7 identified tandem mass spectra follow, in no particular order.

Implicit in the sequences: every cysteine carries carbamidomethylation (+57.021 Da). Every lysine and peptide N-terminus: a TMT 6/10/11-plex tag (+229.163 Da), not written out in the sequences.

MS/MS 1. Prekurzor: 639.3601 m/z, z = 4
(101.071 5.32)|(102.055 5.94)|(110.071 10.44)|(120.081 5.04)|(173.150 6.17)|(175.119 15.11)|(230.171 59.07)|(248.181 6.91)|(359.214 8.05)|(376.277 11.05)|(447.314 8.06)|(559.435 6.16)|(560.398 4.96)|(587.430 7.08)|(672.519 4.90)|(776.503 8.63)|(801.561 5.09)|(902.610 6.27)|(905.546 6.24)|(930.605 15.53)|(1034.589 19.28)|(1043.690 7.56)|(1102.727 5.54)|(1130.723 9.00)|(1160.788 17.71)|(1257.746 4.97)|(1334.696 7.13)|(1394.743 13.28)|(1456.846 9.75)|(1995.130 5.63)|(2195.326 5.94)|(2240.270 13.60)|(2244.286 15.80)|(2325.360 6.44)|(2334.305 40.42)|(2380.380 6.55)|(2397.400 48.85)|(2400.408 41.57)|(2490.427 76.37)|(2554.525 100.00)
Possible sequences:
- KLTELSM(+15.99)QDEELMKR: 99%
Share of listed intensity explained: 30%; Backbone bonds with an ion: 9 of 14; Species: Homo sapiens; Order taken from the database: L2-T3, M7-D9, L12-K14
Peak annotations: 101.071 (Q immonium) | 102.055 (E immonium) | 175.119 (y1+) | 230.171 (cleaved tag) | 559.435 (a1+) | 587.430 (b1+) | 672.519 (a2+) | 776.503 (y4+) | 801.561 (b3+) | 902.610 (a4+) | 905.546 (y5+) | 930.605 (b4+) | 1034.589 (y6+) | 1043.690 (b5+) | 1102.727 (a6+) | 1130.723 (b6+) | 1456.846 (b9-CH4SO+)

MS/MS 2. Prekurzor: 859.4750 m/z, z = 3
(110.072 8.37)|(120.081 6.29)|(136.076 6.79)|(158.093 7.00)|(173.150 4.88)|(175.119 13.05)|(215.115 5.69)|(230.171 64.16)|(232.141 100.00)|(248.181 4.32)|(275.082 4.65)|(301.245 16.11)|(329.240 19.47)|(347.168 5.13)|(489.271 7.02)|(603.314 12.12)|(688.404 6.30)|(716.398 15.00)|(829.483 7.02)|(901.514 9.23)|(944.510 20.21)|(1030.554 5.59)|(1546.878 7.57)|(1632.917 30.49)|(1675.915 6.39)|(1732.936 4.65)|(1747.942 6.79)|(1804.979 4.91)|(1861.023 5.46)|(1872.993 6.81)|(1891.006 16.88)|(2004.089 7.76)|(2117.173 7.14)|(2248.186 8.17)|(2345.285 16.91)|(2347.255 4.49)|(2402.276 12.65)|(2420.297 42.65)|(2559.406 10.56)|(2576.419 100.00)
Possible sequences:
- VCNLIDSGTKEGASILLDGR: 99%
Share of listed intensity explained: 84%; Backbone bonds with an ion: 15 of 19; Species: Homo sapiens; Order taken from the database: S7-K10, A13-S14
Peak annotations: 158.093 (y1-NH3+) | 175.119 (y1+) | 215.115 (y2-NH3+) | 230.171 (cleaved tag) | 232.141 (y2+) | 275.082 (int. CN) | 301.245 (a1+) | 329.240 (b1+) | 347.168 (y3+) | 489.271 (b2+) | 603.314 (b3+) | 688.404 (a4+) | 716.398 (b4+) | 829.483 (b5+) | 901.514 (y9+) | 944.510 (b6+) | 1030.554 (y10+) | 1546.878 (b10+) | 1632.917 (y14+) | 1675.915 (b11+) | 1732.936 (b12+) | 1747.942 (y15+) | 1861.023 (y16+) | 1872.993 (b14-H2O+) | 1891.006 (b14+) | 2004.089 (b15+) | 2117.173 (b16+) | 2248.186 (y19+) | 2345.285 (b18+) | 2576.419 (parent+)

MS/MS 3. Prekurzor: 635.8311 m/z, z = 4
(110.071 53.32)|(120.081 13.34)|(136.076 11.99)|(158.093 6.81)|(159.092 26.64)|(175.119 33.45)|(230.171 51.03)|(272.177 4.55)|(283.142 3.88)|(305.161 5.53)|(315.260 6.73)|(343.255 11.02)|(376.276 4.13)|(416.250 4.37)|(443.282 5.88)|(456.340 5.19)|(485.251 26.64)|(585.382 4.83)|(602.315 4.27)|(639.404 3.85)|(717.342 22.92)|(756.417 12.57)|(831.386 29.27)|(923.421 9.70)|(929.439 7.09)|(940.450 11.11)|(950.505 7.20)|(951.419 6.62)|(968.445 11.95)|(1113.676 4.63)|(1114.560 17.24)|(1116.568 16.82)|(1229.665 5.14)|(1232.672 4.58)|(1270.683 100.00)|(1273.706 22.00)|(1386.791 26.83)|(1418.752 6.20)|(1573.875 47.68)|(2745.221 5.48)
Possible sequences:
- WGEDNHWICKPWNLAR: 99%
Share of listed intensity explained: 54%; Backbone bonds with an ion: 10 of 15; Species: Homo sapiens; Order taken from the database: G2-E3, P11-A15
Peak annotations: 110.071 (H immonium) | 158.093 (y1-NH3+) | 159.092 (W immonium) | 175.119 (y1+) | 230.171 (cleaved tag) | 416.250 (b1+) | 485.251 (int. WNLA) | 602.315 (b3+) | 717.342 (b4+) | 756.417 (y6+) | 831.386 (b5+) | 940.450 (a6+) | 951.419 (b6-NH3+) | 968.445 (b6+) | 1113.676 (y7+) | 1273.706 (y8+) | 1386.791 (y9+)

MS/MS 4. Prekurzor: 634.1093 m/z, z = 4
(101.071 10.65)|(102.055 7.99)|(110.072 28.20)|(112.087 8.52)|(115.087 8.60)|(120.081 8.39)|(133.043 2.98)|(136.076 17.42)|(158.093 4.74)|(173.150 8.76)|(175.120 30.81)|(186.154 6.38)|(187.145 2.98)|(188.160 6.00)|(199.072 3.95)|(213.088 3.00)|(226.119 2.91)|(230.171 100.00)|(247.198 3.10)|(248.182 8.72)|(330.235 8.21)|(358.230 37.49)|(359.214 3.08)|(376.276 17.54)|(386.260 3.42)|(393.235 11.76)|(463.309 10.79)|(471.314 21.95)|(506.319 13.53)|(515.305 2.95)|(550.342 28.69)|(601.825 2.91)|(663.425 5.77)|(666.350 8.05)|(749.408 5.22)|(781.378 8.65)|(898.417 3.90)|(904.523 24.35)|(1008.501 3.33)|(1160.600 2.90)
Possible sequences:
- QIPQATASMKDGKWER: 90%
Share of listed intensity explained: 51%; Backbone bonds with an ion: 4 of 15; Species: Homo sapiens; Order taken from the database: P3-D11, G12-E15
Peak annotations: 101.071 (Q immonium) | 102.055 (E immonium) | 112.087 (R-NH3 immonium) | 158.093 (y1-NH3+) | 175.120 (y1+) | 230.171 (cleaved tag) | 330.235 (a1+) | 358.230 (b1+) | 471.314 (b2+) | 904.523 (y5+)

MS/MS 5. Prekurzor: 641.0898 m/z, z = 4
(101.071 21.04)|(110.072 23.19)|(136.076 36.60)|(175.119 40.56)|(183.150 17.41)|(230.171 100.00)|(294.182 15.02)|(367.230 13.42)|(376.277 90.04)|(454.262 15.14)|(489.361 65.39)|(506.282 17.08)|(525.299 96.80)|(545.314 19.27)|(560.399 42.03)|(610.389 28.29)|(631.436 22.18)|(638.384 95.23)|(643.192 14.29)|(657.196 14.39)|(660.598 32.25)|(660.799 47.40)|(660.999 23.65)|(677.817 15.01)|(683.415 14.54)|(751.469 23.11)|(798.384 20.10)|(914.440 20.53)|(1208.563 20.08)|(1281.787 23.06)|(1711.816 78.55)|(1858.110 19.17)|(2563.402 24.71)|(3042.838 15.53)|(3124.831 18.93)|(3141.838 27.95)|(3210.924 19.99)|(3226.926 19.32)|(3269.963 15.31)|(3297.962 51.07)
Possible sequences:
- HSAIIVPSYRPTPDYETVMR: 99%
Share of listed intensity explained: 46%; Backbone bonds with an ion: 10 of 19; Species: Homo sapiens; Order taken from the database: P7-R10, P11-D14, Y15-E16, T17-M19
Peak annotations: 110.072 (H immonium) | 136.076 (Y immonium) | 175.119 (y1+) | 230.171 (cleaved tag) | 367.230 (b1+) | 454.262 (b2+) | 506.282 (y4+) | 525.299 (b3+) | 610.389 (a4+) | 638.384 (b4+) | 751.469 (b5+) | 798.384 (y6+) | 1208.563 (y10+) | 1711.816 (y14+)

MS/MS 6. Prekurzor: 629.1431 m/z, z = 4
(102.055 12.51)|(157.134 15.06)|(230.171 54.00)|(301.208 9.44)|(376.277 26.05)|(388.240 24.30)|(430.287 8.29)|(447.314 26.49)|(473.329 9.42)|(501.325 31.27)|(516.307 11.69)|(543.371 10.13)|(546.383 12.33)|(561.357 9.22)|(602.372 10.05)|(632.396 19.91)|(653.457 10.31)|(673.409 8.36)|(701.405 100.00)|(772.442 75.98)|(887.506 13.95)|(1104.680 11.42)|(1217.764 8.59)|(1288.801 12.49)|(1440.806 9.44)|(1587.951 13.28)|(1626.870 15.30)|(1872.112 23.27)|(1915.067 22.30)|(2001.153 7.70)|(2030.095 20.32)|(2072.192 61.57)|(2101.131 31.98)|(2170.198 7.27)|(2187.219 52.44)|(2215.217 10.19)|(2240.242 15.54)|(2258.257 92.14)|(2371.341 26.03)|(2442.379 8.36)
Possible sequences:
- LSLTQDPVVKVSEIVAK: 90%
Share of listed intensity explained: 17%; Backbone bonds with an ion: 6 of 16; Species: Homo sapiens; Order taken from the database: L1-S2, T4-D6, P7-I14
Peak annotations: 102.055 (E immonium) | 230.171 (cleaved tag) | 376.277 (y1+) | 430.287 (b2+) | 447.314 (y2+) | 543.371 (b3+) | 546.383 (y3+) | 887.506 (b6+)

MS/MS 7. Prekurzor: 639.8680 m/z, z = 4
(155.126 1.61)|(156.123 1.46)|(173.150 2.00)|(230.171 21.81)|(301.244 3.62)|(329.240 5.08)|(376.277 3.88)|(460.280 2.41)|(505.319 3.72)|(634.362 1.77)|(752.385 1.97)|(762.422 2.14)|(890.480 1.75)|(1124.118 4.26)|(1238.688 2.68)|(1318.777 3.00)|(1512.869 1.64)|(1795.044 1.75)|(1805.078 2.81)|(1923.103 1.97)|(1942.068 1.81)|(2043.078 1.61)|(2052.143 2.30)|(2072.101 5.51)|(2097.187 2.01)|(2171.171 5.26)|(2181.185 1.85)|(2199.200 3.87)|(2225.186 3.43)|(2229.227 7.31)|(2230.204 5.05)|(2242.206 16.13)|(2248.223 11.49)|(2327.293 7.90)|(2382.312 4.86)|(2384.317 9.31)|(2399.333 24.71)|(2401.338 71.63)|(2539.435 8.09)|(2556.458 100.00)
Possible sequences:
- VMYEKEAKQQEEK: 90%
Share of listed intensity explained: 46%; Backbone bonds with an ion: 9 of 12; Species: Homo sapiens; Order taken from the database: Y3-E4, K5-E6, A7-K8
Peak annotations: 230.171 (cleaved tag) | 301.244 (a1+) | 329.240 (b1+) | 376.277 (y1+) | 460.280 (b2+) | 505.319 (y2+) | 634.362 (y3+) | 752.385 (b4+) | 762.422 (y4+) | 890.480 (y5+) | 1238.688 (b6+) | 1318.777 (y7+) | 1795.044 (b9+) | 1805.078 (y9+) | 1923.103 (b10+) | 2052.143 (b11+) | 2097.187 (y11+) | 2181.185 (b12+) | 2556.458 (parent+)

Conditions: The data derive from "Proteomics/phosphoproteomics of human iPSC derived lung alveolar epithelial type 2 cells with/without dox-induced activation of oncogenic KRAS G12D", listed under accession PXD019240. Source species: Homo sapiens. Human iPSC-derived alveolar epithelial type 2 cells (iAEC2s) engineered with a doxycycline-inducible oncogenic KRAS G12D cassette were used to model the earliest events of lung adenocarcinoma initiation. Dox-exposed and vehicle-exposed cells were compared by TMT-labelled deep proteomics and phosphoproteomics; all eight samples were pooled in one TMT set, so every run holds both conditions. The digestion used trypsin. Instrument: Q Exactive HF-X. Multiply charged fragments may be listed at their singly charged m/z, since the data were charge-deconvoluted.